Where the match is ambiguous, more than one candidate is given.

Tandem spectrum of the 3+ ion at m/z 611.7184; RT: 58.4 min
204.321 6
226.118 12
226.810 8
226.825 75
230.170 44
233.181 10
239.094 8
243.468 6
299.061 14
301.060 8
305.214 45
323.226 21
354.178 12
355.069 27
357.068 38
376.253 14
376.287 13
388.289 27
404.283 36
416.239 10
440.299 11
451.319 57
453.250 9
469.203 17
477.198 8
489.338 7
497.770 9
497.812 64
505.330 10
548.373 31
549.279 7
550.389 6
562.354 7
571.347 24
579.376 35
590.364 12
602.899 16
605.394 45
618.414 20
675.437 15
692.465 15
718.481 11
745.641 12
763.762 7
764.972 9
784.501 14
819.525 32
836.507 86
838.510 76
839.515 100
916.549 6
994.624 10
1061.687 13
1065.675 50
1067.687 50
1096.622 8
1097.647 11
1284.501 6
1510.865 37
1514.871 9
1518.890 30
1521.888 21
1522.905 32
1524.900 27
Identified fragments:
y1 +K[+304.2071]: 451.319
y2 +Q: 579.376
y3 +I: 692.465
y4 +F: 839.515
y7 +AAD: 1096.622
b3^2 +[+304.2071]-K[+304.2071]AA: 440.299
b4 +D: 994.624
b4^2: 497.812
b5^2 +F: 571.347
y2-17: 562.354
y3-17: 675.437
whole tag: 305.214
Suggested sequence: [+304.2071]-K[+304.2071]AADFIQK[+304.2071] (99%)
Mods: a TMTpro tag on the N-terminus, a TMTpro tag on K1 and a TMTpro tag on K8 | Elemental formula: C66[13C]21H144N14[15N]6O21 | Theoretical neutral mass: 1832.1342 Da | Intensity explained: 26% | Bonds covered: 6 of 7 | Species: Bdellovibrio bacteriovorus | Residues the ladder does not order: none

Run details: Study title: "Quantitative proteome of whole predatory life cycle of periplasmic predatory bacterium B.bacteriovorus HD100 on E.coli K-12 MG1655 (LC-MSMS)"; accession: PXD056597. The material is from Bdellovibrio bacteriovorus HD100. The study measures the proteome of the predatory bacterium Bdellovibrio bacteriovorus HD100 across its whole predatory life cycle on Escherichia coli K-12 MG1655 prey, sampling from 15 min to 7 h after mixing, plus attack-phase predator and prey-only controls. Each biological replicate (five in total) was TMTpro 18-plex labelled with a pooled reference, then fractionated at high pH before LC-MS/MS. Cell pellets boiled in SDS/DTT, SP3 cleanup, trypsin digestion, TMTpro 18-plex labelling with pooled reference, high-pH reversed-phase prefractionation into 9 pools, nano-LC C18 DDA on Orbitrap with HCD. Cleavage enzyme: trypsin. Acquisition instrument: Orbitrap Fusion Lumos.